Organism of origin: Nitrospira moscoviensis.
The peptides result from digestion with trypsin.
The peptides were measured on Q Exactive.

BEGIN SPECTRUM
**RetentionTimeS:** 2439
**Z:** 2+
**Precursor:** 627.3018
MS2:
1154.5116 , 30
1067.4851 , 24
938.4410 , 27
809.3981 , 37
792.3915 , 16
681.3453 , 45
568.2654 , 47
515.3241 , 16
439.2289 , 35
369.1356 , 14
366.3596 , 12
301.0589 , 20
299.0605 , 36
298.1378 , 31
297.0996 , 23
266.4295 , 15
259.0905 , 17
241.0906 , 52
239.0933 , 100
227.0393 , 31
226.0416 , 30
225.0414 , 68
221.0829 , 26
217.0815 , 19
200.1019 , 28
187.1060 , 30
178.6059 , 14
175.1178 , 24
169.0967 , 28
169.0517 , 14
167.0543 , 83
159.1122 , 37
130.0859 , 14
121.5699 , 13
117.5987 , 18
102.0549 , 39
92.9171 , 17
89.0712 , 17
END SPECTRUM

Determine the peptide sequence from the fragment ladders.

The precursor appears at m/z 627.3018 with charge 2+; its neutral mass is 1252.589 Da.

With water plus a proton (19.018) as the starting point, the y ladder from the C-terminus reads:
y1 175.1178: +156.1000 = R
y3 439.2289: +264.1111 = a gap consistent with T + Y
y4 568.2654: +129.0365 = E
y5 681.3453: +113.0799 = L/I
y6 809.3981: +128.0528 = Q
y7 938.4410: +129.0429 = E
y8 1067.4851: +129.0441 = E
y9 1154.5116: +87.0265 = S
Subtracting the last y ion from MH+: 99.08 = V

Result: VSEEQLE[gap 264.1111]R, incomplete where a mass is shown. L = Leu or Ile.

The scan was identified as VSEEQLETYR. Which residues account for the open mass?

The gap of 264.1111 is TY, calculated 264.111.
The peptide's calculated mass is 1252.594 Da.

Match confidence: near certain
Peak labels: 102.0549 (Imm-E) | 159.1122 (a2) | 169.0967 (b2-H2O) | 175.1178 (y1) | 187.1060 (b2) | 298.1378 (b3-H2O) | 439.2289 (y3) | 568.2654 (y4) | 681.3453 (y5) | 792.3915 (y6-NH3) | 809.3981 (y6) | 938.4410 (y7) | 1067.4851 (y8) | 1154.5116 (y9)